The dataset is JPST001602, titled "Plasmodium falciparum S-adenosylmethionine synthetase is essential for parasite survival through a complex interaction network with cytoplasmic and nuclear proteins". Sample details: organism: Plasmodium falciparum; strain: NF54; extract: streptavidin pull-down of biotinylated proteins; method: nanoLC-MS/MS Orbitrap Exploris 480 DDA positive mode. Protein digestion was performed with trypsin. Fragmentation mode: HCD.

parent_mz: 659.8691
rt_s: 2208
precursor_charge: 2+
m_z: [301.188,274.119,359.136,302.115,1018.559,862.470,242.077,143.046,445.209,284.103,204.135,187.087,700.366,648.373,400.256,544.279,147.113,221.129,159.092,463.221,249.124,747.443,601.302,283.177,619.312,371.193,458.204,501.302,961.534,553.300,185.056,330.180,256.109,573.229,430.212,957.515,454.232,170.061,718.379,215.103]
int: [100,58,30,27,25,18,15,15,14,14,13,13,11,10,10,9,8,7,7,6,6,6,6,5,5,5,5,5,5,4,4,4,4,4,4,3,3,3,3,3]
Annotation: {"147.113": "y1 +K", "957.515": "y8", "249.124": "b2 +TF", "619.312": "b5 +IEQ", "601.302": "b5-18", "221.129": "a2"}
Possible identities:
1) TFIEQILETPK, probability 0.90
Mods: none | Precursor error: +4.3 ppm | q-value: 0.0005 | Precursor neutral mass: 1317.724 Da
Apparently also in the isolation window: DWGVDVFTVPGK (2+, m/z 660.34): y2 204.135, y3 301.188, b2 302.115, b3 359.136, y4 400.256, b4 458.204, y5 501.302, b5 573.229, y6 648.373, y7 747.443, y8 862.470, y9 961.534, y10 1018.559